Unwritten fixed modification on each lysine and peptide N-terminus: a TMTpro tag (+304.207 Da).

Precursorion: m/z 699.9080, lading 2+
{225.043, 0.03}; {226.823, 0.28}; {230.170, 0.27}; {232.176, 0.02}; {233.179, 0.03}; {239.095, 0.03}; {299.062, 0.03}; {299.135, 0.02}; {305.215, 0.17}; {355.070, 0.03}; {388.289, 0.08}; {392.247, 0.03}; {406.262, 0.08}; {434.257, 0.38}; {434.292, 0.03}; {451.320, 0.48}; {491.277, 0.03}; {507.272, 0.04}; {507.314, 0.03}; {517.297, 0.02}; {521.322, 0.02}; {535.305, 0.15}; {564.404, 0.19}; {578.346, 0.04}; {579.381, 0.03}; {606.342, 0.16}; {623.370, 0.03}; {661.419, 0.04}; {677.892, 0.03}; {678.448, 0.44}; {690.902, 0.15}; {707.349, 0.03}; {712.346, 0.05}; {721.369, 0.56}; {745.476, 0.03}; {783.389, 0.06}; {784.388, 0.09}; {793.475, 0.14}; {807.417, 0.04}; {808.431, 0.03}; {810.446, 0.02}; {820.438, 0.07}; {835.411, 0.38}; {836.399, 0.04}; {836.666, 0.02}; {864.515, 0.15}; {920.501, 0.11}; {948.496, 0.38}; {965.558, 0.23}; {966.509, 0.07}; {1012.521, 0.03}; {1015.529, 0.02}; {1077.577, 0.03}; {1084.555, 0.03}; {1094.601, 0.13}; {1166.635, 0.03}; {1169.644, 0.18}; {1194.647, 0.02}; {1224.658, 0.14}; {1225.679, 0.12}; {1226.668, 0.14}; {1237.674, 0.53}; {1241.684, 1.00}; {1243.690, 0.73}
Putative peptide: ETADNLK
Assignment confidence: 0.99
Modified residues: only the fixed ones | Chemical formula: C48[13C]14H105N11[15N]4O20 | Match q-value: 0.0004 | Measured neutral mass: 1397.801 Da | Stretches of unproven order: none
Identified fragments: cleaved tag 305.22, a1 406.26, b1 434.26, y1-NH3 434.29, y1 451.32, a2 507.31, b2-H2O 517.30, b2 535.31, y2 564.40, a3 578.35, b3 606.34, y3-NH3 661.42, y3 678.45, prec-H2O²⁺ 690.90, b4 721.37, y4 793.48, a5 807.42, b5 835.41, y5 864.52, a6 920.50, b6 948.50, y6 965.56

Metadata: Digestion of the proteins employed trypsin. MS used: Orbitrap Fusion Lumos.